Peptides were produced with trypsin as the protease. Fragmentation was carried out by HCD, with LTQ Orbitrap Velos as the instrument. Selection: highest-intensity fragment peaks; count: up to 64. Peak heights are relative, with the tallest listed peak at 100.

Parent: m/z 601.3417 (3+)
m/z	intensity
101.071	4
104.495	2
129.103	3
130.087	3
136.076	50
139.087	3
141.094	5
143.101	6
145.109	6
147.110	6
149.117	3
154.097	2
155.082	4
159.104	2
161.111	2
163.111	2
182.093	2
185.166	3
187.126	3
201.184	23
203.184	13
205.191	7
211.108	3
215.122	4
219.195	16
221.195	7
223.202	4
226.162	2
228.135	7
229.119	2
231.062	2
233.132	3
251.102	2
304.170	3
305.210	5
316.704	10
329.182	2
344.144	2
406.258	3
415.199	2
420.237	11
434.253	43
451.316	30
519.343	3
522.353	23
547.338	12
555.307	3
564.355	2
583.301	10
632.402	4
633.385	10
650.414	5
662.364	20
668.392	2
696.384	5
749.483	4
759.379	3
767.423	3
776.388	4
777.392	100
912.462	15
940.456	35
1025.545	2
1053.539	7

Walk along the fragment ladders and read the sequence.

A precursor at m/z 601.3417 with charge 3+ means a neutral mass of 1801.003 Da.

y series, read from the C-terminus, beginning at water plus a proton (19.018):
y1 451.316: +432.298 = K(+304.21)
y2 522.353: +71.037 = A
y3 650.414: +128.061 = Q
y4 749.483: +99.069 = V
Going from the last y ion to the whole peptide (MH+): 1052.53 = an unassigned stretch

b ladder, starting at 1.007 for a proton, read from the N-terminus:
b1 434.253: +433.246 = E with the terminal +304.21
b2 547.338: +113.085 = L/I
b3 662.364: +115.026 = D
b4 777.392: +115.028 = D
b5 940.456: +163.064 = Y
b6 1053.539: +113.083 = L/I

The peptide comes out as (itraq8)-EIDDYIVQAK(itraq8), calculated mass 1801.008 Da. The steps do not tell L from I, so the letters chosen there are not shown by the ladders.

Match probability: 0.99
Assignments:
y1+: 451.316
y1++: 226.162
y2+: 522.353
y3+: 650.414
y4+: 749.483
b1+: 434.253
b2+: 547.338
b3+: 662.364
b4+: 777.392
b5+: 940.456
b6+: 1053.539
y3-H2O+: 632.402
y3-NH3+: 633.385
b4-H2O+: 759.379
a1+: 406.258
a2+: 519.343
a5+: 912.462
a6+: 1025.545
int. VQ: 228.135
int. ID: 229.119
int. DD: 231.062
int. IDD: 344.144
imm(Q): 101.071
imm(Y): 136.076
whole tag: 305.210